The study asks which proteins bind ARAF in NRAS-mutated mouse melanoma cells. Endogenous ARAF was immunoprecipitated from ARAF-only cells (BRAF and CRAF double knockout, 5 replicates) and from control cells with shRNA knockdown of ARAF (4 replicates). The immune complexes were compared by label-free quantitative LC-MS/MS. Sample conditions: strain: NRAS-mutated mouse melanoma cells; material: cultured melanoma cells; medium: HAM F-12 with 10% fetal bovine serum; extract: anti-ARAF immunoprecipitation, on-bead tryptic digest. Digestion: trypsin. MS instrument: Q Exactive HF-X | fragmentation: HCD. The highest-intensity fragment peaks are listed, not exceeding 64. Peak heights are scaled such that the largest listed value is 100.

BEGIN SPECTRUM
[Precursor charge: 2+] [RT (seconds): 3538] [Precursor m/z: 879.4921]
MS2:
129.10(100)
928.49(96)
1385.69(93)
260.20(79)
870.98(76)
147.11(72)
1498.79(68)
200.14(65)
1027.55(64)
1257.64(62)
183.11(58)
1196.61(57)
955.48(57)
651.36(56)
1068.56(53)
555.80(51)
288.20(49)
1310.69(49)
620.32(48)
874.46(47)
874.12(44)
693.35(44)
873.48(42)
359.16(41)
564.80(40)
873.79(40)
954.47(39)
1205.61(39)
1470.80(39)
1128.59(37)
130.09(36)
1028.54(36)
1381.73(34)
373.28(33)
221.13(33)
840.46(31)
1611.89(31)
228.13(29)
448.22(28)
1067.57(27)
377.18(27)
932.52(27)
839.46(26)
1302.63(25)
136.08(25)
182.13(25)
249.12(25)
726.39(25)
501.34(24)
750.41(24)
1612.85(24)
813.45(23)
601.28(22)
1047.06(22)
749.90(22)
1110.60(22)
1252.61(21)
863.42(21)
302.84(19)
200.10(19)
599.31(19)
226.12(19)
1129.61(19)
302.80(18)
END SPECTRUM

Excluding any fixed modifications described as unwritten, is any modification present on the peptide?
No.

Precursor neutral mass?
1756.970 Da; that is (m/z − 1.00728) times 2.

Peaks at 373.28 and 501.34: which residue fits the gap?
Gap of 128.06 observed, consistent with residue mass 128.06 for glutamine (Q).

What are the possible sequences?
RLQGLSASDVTEQIIK, probability 99%

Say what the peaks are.
y1 +K: 147.11
y2 +I: 260.20
y3 +I: 373.28
y4 +Q: 501.34
b8: 813.45
b9 +D: 928.49
b10 +V: 1027.55
b11 +T: 1128.59
b11++: 564.80
b12 +E: 1257.64
b13 +Q: 1385.69
b13++: 693.35
b14 +I: 1498.79
b14++: 749.90
b15 +I: 1611.89
y1-H2O: 129.10
y1-NH3: 130.09
y14-H2O: 1470.80
b11-H2O: 1110.60
b11-H2O++: 555.80
b12-H2O++: 620.32
precursor-NH3++: 870.98
int. TEQ: 359.16
b14++ isotope: 750.41

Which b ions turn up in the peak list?
b8, b9, b10, b11, b12, b13, b14 and b15.

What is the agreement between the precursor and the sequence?
m/z calculated: 879.4914. Resulting error: +0.8 ppm.

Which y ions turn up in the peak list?
y1, y2, y3 and y4.